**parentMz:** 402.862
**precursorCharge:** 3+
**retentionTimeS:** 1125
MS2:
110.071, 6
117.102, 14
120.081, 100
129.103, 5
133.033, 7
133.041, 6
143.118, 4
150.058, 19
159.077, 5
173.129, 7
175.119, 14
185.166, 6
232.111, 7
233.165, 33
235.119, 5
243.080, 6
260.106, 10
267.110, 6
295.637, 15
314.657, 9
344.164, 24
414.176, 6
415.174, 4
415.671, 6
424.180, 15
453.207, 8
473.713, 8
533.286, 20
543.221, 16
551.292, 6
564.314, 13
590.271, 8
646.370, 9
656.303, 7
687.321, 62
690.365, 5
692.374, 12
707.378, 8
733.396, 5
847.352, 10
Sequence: FIVC[Carbamidomethyl]PHYDR
Confidence in the match: 99%
Modifications: carbamidomethylation on C4
Chemical formula: C55H79N15O14S
Monoisotopic mass: 1205.5652 Da
Backbone bonds with an ion: 6 of 8
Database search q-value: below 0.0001
Precursor neutral mass: 1205.564 Da
What each peak is:
m/z 110.071: immonium H
m/z 120.081: immonium F
m/z 175.119: y1
m/z 232.111: internal VC[Carbamidomethyl]-CO
m/z 233.165: a2
m/z 235.119: internal PH
m/z 260.106: internal VC[Carbamidomethyl]
m/z 295.637: y4++
m/z 344.164: y5++
m/z 415.174: y6-H2O++
m/z 415.671: y6-NH3++
m/z 424.180: y6++
m/z 453.207: y3
m/z 473.713: y7++
m/z 590.271: y4
m/z 687.321: y5
m/z 847.352: y6

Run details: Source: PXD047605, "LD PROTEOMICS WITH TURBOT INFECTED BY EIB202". Organism: Scophthalmus maximus. The sample: material: liver lipid droplets; time: 48 hours post-injection; treatment: PBS injection (control). Cleaved with trypsin. Acquisition details: instrument Q Exactive HF, fragmentation HCD.